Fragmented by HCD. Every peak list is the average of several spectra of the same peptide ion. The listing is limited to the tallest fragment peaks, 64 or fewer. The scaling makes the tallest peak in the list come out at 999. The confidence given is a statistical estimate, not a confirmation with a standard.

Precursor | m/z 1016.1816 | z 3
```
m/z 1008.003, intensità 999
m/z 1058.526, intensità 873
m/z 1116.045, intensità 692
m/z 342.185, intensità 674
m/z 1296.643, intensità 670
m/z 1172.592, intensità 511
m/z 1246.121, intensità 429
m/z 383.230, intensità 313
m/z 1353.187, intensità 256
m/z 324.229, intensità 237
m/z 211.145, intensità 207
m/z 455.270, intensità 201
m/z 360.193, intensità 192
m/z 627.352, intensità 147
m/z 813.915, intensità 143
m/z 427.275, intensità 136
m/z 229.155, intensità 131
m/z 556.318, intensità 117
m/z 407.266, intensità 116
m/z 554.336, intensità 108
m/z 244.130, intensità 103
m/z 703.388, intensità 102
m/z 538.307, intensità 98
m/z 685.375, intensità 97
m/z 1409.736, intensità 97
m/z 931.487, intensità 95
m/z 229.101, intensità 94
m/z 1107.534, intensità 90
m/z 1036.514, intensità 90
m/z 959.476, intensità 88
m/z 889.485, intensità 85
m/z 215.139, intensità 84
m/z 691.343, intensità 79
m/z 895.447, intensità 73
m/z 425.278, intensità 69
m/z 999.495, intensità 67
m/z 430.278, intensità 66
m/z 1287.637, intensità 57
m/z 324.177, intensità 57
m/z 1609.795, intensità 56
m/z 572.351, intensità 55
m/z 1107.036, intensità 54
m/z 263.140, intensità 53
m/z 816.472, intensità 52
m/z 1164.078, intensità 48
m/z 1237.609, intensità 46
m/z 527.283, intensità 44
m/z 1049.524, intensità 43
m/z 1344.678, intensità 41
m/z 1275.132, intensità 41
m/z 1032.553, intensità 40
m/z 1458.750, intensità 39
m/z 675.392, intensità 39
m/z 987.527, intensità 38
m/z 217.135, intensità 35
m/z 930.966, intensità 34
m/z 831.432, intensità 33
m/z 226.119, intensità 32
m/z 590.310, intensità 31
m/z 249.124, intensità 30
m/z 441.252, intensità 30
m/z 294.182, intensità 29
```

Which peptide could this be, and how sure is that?
MPIITFIDTPGAYPGVGAEERGQSEAIAR
Match probability: 99%

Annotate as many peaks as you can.
ion	m/z
internal PI	211.145
internal IT	215.139
internal PGA	226.119
b2	229.101
internal TF	249.124
b3-H2O	324.177
internal PII	324.229
b3	342.185
internal PIIT	425.278
a4	427.275
y4	430.278
b4	455.270
b5-H2O	538.307
b5	556.318
internal PIITF	572.351
a6	675.392
b6-H2O	685.375
b6	703.388
y16++	813.915
b7	816.472
y8	831.432
y17++	895.447
y18++	930.966
y19++	959.476
y9	987.527
y20-NH3++	999.495
y20++	1008.003
b9	1032.553
y21-H2O++	1049.524
y21++	1058.526
y22-H2O++	1107.036
y22-NH3++	1107.534
y22++	1116.045
y23-NH3++	1164.078
y23++	1172.592
y24-NH3++	1237.609
y24++	1246.121
y25-H2O++	1287.637
y25++	1296.643
y26++	1353.187
y27++	1409.736
y16-NH3	1609.795

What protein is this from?
Acetyl-coenzyme A carboxylase carboxyl transferase subunit alpha (accA, P0ABD5), residues 155 to 183.

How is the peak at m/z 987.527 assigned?
The ion y9 accounts for m/z 987.527: the last 9 residues (RGQSEAIAR), charge 1+.

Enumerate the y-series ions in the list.
y4, y8, y9, y16, y17, y18, y19, y20, y21, y22, y23, y24, y25, y26 and y27.

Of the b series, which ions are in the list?
b2, b3, b4, b5, b6, b7 and b9.